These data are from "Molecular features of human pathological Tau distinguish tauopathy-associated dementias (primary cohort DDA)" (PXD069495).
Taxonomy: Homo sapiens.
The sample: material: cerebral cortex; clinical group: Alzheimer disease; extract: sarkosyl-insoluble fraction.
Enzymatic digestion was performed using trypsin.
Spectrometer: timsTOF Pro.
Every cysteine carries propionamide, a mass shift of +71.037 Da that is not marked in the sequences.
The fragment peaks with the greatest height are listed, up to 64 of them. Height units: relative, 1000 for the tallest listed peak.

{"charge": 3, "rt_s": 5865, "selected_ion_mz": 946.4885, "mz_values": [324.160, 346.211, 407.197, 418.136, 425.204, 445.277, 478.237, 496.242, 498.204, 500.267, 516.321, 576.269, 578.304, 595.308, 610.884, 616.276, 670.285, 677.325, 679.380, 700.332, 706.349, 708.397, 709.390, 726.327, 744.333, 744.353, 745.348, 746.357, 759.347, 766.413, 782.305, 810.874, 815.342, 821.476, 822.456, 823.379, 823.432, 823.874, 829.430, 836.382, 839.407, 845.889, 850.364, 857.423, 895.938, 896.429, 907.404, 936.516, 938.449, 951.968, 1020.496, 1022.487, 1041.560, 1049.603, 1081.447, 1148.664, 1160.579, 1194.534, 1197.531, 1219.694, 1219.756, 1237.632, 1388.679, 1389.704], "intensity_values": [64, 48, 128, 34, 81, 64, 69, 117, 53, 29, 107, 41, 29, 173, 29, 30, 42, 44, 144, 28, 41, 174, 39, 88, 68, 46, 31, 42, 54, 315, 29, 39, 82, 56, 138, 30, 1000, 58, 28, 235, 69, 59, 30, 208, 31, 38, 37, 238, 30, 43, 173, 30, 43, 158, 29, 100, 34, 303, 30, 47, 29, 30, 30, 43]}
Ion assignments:
  346.211 y3+
  445.277 y4+
  516.321 y5+
  679.380 y6+
  766.413 y7+
  823.432 y8+
  936.516 y9+
  1049.603 y10+
  1148.664 y11+
  1219.694 y12+
  822.456 y16++
  500.267 b5+
  744.333 b7+
  857.423 b8+
  1020.496 b9+
  1194.534 b10+
  1160.579 y21-H2O++
  726.327 b7-H2O+
  839.407 b8-H2O+
  829.430 a8+
  425.204 internal PPET
  496.242 internal PPETA
  498.204 internal CPPE
  595.308 internal PPETAV
Peptide candidates: {"EGILSDEIYCPPETAVLLGSYAVQAK": "99%"}
PTMs: only the fixed ones; Chemical formula: C127H201N29O42S; Error: +8.2 ppm; Backbone bonds with an ion: 15 of 25; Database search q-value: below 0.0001; Source protein: Ezrin (EZR, P15311); Position in protein: 108-133; Residues whose order the peaks leave open: E1-S5, D6-E7, P11-T14, Q24-K26